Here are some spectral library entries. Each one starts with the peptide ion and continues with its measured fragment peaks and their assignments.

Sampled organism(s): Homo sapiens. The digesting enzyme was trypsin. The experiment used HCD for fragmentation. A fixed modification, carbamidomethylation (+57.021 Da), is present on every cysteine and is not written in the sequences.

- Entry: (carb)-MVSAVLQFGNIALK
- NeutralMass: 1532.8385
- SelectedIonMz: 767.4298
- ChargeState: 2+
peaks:
m/z 104.053 intensité 127 imm M
m/z 120.081 intensité 67 imm F
m/z 129.102 intensité 89 y1-H2O
m/z 130.086 intensité 97 y1-NH3
m/z 136.076 intensité 30
m/z 147.059 intensité 160 a1
m/z 147.113 intensité 189 y1
m/z 159.076 intensité 36 internal SA
m/z 159.092 intensité 25
m/z 175.054 intensité 723 b1
m/z 185.129 intensité 28 internal IA
m/z 185.164 intensité 26
m/z 203.121 intensité 33
m/z 213.124 intensité 23
m/z 231.116 intensité 30
m/z 240.134 intensité 91 internal VSA-H2O
m/z 242.150 intensité 51 internal LQ
m/z 246.128 intensité 33 a2
m/z 258.145 intensité 133 internal VSA
m/z 260.197 intensité 152 y2
m/z 274.122 intensité 391 b2
m/z 285.156 intensité 36 internal GNI
m/z 300.139 intensité 66
m/z 319.141 intensité 42 internal FGN
m/z 329.218 intensité 31
m/z 331.234 intensité 237 y3
m/z 341.216 intensité 25 internal VLQ
m/z 343.144 intensité 649 b3-H2O
m/z 356.192 intensité 51 internal GNIA
m/z 357.215 intensité 32 internal VSAV
m/z 361.154 intensité 139 b3
m/z 371.175 intensité 37
m/z 371.229 intensité 45 internal SAVL
m/z 404.231 intensité 30
m/z 414.181 intensité 999 b4-H2O
m/z 416.178 intensité 34
m/z 432.190 intensité 503 b4
m/z 444.318 intensité 76 y4
m/z 486.236 intensité 22
m/z 503.262 intensité 48 a5
m/z 531.260 intensité 454 b5
m/z 543.256 intensité 112
m/z 558.363 intensité 72 y5
m/z 560.282 intensité 30
m/z 599.318 intensité 27
m/z 614.294 intensité 58
m/z 615.383 intensité 295 y6
m/z 631.322 intensité 23
m/z 644.344 intensité 85 b6
m/z 645.355 intensité 35
m/z 673.367 intensité 47
m/z 727.380 intensité 49
m/z 744.408 intensité 39
m/z 762.451 intensité 423 y7
m/z 872.500 intensité 54
m/z 873.484 intensité 228 y8-NH3
m/z 890.509 intensité 280 y8
m/z 919.473 intensité 41 b8
m/z 968.557 intensité 27
m/z 986.568 intensité 31 y9-NH3
m/z 1003.594 intensité 515 y9
m/z 1102.663 intensité 230 y10
m/z 1173.703 intensité 89 y11
m/z 1260.731 intensité 135 y12
Estimated probability: 99%

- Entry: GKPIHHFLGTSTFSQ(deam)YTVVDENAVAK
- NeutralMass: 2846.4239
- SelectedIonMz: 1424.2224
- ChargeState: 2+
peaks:
m/z 110.072 intensité 270 imm H
m/z 129.103 intensité 303 y1-H2O
m/z 147.113 intensité 217 y1
m/z 218.150 intensité 522 y2
m/z 275.125 intensité 312 internal HH
m/z 317.218 intensité 456 y3
m/z 323.183 intensité 238
m/z 348.203 intensité 271 internal PIH
m/z 388.256 intensité 564 y4
m/z 430.158 intensité 305 internal DENA
m/z 485.266 intensité 347 internal PIHH
m/z 502.299 intensité 477 y5
m/z 505.328 intensité 264 a5
m/z 529.225 intensité 350
m/z 533.320 intensité 999 b5
m/z 631.342 intensité 864 y6
m/z 632.335 intensité 505 internal PIHHF
m/z 642.387 intensité 239 a6
m/z 670.378 intensité 968 b6
m/z 729.347 intensité 198 y7-NH3
m/z 745.415 intensité 239 internal PIHHFL
m/z 746.368 intensité 797 y7
m/z 789.458 intensité 190 a7
m/z 817.449 intensité 731 b7
m/z 845.438 intensité 654 y8
m/z 901.958 intensité 214 b16++
m/z 902.538 intensité 175 a8
m/z 930.532 intensité 877 b8
m/z 943.467 intensité 509 b17-H2O++
m/z 944.500 intensité 349 y9
m/z 952.473 intensité 436 b17++
m/z 987.557 intensité 266 b9
m/z 992.999 intensité 458 b18-H2O++
m/z 1002.006 intensité 525 b18++
m/z 1045.552 intensité 290 y10
m/z 1051.540 intensité 480 b19++
m/z 1088.600 intensité 253 b10
m/z 1092.572 intensité 306
m/z 1109.062 intensité 277 b20++
m/z 1158.077 intensité 233 y21++
m/z 1173.576 intensité 392 b21++
m/z 1174.552 intensité 166
m/z 1208.601 intensité 315
m/z 1226.597 intensité 407 y22++
m/z 1230.603 intensité 355 b22++
m/z 1257.115 intensité 203 b23-H2O++
m/z 1258.639 intensité 174
m/z 1266.118 intensité 863 b23++
m/z 1315.652 intensité 442 b24++
m/z 1323.152 intensité 191 y24-NH3++
m/z 1331.662 intensité 621 y24++
m/z 1351.174 intensité 319 b25++
m/z 1406.717 intensité 223 b13-NH3
m/z 1415.249 intensité 413
m/z 1415.712 intensité 636 p-NH3++
m/z 1571.766 intensité 167 y14
m/z 1639.818 intensité 228 b15
m/z 1759.856 intensité 167 y16
m/z 1802.890 intensité 253 b16
m/z 1860.888 intensité 168 y17
m/z 1917.920 intensité 397 y18
m/z 2002.994 intensité 249 b18
m/z 2031.993 intensité 235
m/z 2178.068 intensité 187 y20
Estimated probability: 99%

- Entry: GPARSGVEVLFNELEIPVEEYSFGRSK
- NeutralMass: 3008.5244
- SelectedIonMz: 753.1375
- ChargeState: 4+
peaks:
m/z 102.055 intensité 133 imm E
m/z 120.081 intensité 908 imm F
m/z 122.081 intensité 101
m/z 136.076 intensité 116 imm Y
m/z 169.133 intensité 179 internal PV-CO
m/z 185.165 intensité 79 internal VL-CO
m/z 197.128 intensité 170 internal PV
m/z 201.123 intensité 109 internal VE-CO
m/z 213.160 intensité 67 internal VL
m/z 215.139 intensité 186 internal EL-CO
m/z 216.098 intensité 78 internal NE-CO
m/z 225.123 intensité 78 internal EL-H2O
m/z 226.082 intensité 77 internal NE-H2O
m/z 229.118 intensité 82 internal VE
m/z 233.165 intensité 166 internal LF-CO
m/z 243.133 intensité 350 internal EL
m/z 244.092 intensité 271 internal NE
m/z 261.159 intensité 75 internal LF
m/z 262.118 intensité 179 internal FN
m/z 299.176 intensité 99
m/z 326.170 intensité 102 internal PVE
m/z 357.176 intensité 188 internal NEL
m/z 372.176 intensité 142 internal ELE
m/z 374.134 intensité 68
m/z 377.695 intensité 174 b8++
m/z 382.219 intensité 96 b4
m/z 391.160 intensité 148 internal FNE
m/z 413.232 intensité 198
m/z 427.229 intensité 308 b9++
m/z 447.267 intensité 98 y4
m/z 455.212 intensité 78 internal PVEE
m/z 459.223 intensité 147
m/z 469.194 intensité 76
m/z 469.774 intensité 124
m/z 483.772 intensité 136 b10++
m/z 486.218 intensité 286 internal NELE
m/z 504.245 intensité 89 internal LFNE
m/z 594.336 intensité 83 y5
m/z 616.259 intensité 66
m/z 625.341 intensité 139 b7
m/z 633.285 intensité 75
m/z 649.822 intensité 902 y11++
m/z 678.847 intensité 94 b13++
m/z 681.366 intensité 148 y6
m/z 706.364 intensité 304 y12++
m/z 726.391 intensité 69 b14-H2O++
m/z 770.884 intensité 225 y13++
m/z 825.458 intensité 111 a9
m/z 827.428 intensité 263 y14++
m/z 844.432 intensité 163 y7
m/z 853.452 intensité 717 b9
m/z 867.466 intensité 69
m/z 891.949 intensité 115 y15++
m/z 902.487 intensité 78
m/z 938.540 intensité 139 a10
m/z 948.969 intensité 183 y16++
m/z 966.535 intensité 482 b10
m/z 973.473 intensité 121 y8
m/z 1014.504 intensité 96
m/z 1022.505 intensité 186 y17++
m/z 1102.516 intensité 154 y9
m/z 1113.601 intensité 110 b11
m/z 1298.636 intensité 999 y11
m/z 1411.721 intensité 112 y12
Estimated probability: 99%

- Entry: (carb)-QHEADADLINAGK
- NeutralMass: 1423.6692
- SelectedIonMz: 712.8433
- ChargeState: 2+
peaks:
m/z 101.072 intensité 120 imm Q
m/z 110.072 intensité 999 imm H
m/z 120.081 intensité 268
m/z 129.102 intensité 557 y1-H2O
m/z 130.086 intensité 292 y1-NH3
m/z 136.076 intensité 371
m/z 143.118 intensité 103
m/z 147.113 intensité 529 y1
m/z 175.119 intensité 258
m/z 186.124 intensité 120 y2-H2O
m/z 204.134 intensité 386 y2
m/z 215.139 intensité 102
m/z 221.104 intensité 108
m/z 223.156 intensité 101
m/z 232.140 intensité 483
m/z 235.119 intensité 95
m/z 239.114 intensité 107 internal HE-CO
m/z 248.115 intensité 109
m/z 249.099 intensité 282 internal HE-H2O
m/z 249.160 intensité 135
m/z 251.150 intensité 237
m/z 264.109 intensité 107
m/z 267.109 intensité 244 internal HE
m/z 272.125 intensité 141
m/z 275.171 intensité 342 y3
m/z 278.153 intensité 104
m/z 292.104 intensité 251 b2-NH3
m/z 309.130 intensité 287 b2
m/z 348.163 intensité 195
m/z 372.189 intensité 108 y4-NH3
m/z 389.215 intensité 425 y4
m/z 393.261 intensité 197
m/z 421.146 intensité 210 b3-NH3
m/z 421.256 intensité 546
m/z 429.192 intensité 413
m/z 438.175 intensité 173 b3
m/z 470.334 intensité 115
m/z 502.300 intensité 140 y5
m/z 506.347 intensité 137
m/z 534.339 intensité 425
m/z 542.276 intensité 166
m/z 607.213 intensité 101 b5-NH3
m/z 615.384 intensité 190 y6
m/z 627.309 intensité 658 y12++
m/z 674.322 intensité 97
m/z 681.879 intensité 431
m/z 682.330 intensité 319
m/z 691.317 intensité 291
m/z 691.687 intensité 97
m/z 692.340 intensité 123
m/z 695.306 intensité 152
m/z 702.861 intensité 107
m/z 704.323 intensité 559 p-NH3++
m/z 793.274 intensité 185 b7-NH3
m/z 795.419 intensité 114
m/z 801.451 intensité 187 y8
m/z 810.301 intensité 177 b7
m/z 865.424 intensité 123
m/z 906.352 intensité 152 b8-NH3
m/z 916.477 intensité 252 y9
m/z 923.382 intensité 161 b8
m/z 987.512 intensité 582 y10
m/z 1116.553 intensité 395 y11
m/z 1193.495 intensité 176
Estimated probability: 99%